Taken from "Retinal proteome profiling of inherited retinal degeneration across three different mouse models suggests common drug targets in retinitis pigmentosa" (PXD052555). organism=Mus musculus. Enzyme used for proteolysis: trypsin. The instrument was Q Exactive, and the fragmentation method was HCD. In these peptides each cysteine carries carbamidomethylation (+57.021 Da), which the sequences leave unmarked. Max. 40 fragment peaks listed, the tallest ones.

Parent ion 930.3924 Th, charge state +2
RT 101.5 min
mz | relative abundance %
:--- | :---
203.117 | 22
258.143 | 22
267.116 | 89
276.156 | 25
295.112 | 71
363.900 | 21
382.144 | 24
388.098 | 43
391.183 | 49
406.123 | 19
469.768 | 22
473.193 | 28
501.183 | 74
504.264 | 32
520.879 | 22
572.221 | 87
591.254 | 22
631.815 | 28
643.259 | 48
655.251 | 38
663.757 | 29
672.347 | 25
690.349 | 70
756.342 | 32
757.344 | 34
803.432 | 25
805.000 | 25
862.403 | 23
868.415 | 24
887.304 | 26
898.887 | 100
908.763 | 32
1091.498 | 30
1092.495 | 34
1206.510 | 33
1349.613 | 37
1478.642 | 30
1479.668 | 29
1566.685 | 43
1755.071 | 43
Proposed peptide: M[Oxidation]FSEADACELWIDEK - firm
Modified residues: oxidation on M1 | Formula: C80H118N18O29S2 | Theoretical neutral mass: 1858.7754 Da | Error: -2.7 ppm | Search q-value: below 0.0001 | Protein: Spectrin beta chain, non-erythrocytic 1 (Sptbn1, Q62261) | Protein's organism: Mus musculus | Residues whose order the peaks leave open: M1-F2, A5-A7, C8-E9, E14-K15
What each peak is:
258.143: y2-H2O
267.116: a2
276.156: y2
295.112: b2
382.144: b3
391.183: y3
504.264: y4
690.349: y5
803.432: y6
1092.495: y8
1349.613: y11
1478.642: y12